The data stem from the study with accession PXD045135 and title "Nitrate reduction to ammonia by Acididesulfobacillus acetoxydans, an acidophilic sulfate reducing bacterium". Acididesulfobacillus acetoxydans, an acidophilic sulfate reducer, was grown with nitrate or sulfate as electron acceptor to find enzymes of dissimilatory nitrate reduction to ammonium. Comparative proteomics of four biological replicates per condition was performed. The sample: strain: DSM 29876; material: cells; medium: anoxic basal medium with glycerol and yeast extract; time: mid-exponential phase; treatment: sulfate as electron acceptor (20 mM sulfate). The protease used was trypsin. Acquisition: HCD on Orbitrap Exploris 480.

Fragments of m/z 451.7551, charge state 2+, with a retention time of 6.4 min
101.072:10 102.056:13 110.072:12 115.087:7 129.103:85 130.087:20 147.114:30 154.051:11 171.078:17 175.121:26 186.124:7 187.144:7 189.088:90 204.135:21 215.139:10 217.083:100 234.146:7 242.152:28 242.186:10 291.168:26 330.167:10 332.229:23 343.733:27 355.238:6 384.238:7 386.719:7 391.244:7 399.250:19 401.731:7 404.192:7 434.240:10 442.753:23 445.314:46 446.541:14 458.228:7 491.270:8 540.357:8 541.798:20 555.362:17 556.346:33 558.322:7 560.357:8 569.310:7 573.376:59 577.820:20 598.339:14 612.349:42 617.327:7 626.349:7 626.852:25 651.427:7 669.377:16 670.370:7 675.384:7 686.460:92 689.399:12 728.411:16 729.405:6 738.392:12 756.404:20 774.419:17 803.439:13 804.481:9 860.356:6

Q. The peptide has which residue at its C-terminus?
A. Lysine, symbol K.

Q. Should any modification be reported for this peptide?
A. No reportable modification.

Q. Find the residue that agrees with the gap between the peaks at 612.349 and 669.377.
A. The step is 57.028; glycine (G) has residue mass 57.021 and matches it.

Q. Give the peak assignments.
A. 147.114 = y1, 234.146 = y2, 291.168 = y3, 675.384 = y6, 803.439 = y7, 384.238 = b3, 612.349 = b5, 669.377 = b6, 756.404 = b7, 129.103 = y1-H2O, 130.087 = y1-NH3, 738.392 = b7-H2O, 728.411 = a7, 442.753 = parent-H2O^2, 101.072 = imm Q

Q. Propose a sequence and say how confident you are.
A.
1. VQRLDGSK (0.90)

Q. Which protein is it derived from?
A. Propeptide PepSY amd peptidase M4 (DEACI_1129, A0A8S0XAY7), residues 158 to 165.